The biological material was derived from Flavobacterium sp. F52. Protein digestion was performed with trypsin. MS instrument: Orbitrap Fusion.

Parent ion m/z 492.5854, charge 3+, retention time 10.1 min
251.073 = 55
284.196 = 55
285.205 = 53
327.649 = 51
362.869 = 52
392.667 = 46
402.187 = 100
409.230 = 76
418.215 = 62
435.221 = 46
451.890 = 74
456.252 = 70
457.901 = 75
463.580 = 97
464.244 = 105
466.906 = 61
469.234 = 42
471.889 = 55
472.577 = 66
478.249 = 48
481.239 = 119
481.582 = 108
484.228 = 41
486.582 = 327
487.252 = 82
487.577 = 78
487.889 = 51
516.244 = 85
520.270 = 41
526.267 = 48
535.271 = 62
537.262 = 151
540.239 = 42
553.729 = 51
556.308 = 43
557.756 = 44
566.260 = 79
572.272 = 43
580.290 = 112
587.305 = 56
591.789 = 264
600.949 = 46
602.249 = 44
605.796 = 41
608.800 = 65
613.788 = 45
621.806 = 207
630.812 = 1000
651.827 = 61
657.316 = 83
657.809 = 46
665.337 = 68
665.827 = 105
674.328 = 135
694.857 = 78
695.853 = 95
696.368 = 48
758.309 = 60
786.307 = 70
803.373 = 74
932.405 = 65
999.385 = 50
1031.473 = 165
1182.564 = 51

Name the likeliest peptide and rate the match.
SKTKVEEHENFK
Confidence in the match: confident

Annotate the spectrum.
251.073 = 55 ?
284.196 = 55 ?
285.205 = 53 ?
327.649 = 51 ?
362.869 = 52 ?
392.667 = 46 ?
402.187 = 100 y6++
409.230 = 76 ?
418.215 = 62 ?
435.221 = 46 ?
451.890 = 74 ?
456.252 = 70 ?
457.901 = 75 ?
463.580 = 97 ?
464.244 = 105 ?
466.906 = 61 ?
469.234 = 42 ?
471.889 = 55 ?
472.577 = 66 ?
478.249 = 48 ?
481.239 = 119 ?
481.582 = 108 ?
484.228 = 41 ?
486.582 = 327 parent-H2O+++
487.252 = 82 ?
487.577 = 78 ?
487.889 = 51 ?
516.244 = 85 y8++
520.270 = 41 ?
526.267 = 48 ?
535.271 = 62 ?
537.262 = 151 y4
540.239 = 42 ?
553.729 = 51 ?
556.308 = 43 ?
557.756 = 44 ?
566.260 = 79 ?
572.272 = 43 ?
580.290 = 112 y9++
587.305 = 56 ?
591.789 = 264 b10++
600.949 = 46 ?
602.249 = 44 ?
605.796 = 41 ?
608.800 = 65 ?
613.788 = 45 ?
621.806 = 207 y10-H2O++
630.812 = 1000 y10++
651.827 = 61 ?
657.316 = 83 ?
657.809 = 46 ?
665.337 = 68 b11++
665.827 = 105 ?
674.328 = 135 y5
694.857 = 78 y11++
695.853 = 95 ?
696.368 = 48 ?
758.309 = 60 ?
786.307 = 70 ?
803.373 = 74 y6
932.405 = 65 y7
999.385 = 50 ?
1031.473 = 165 y8
1182.564 = 51 b10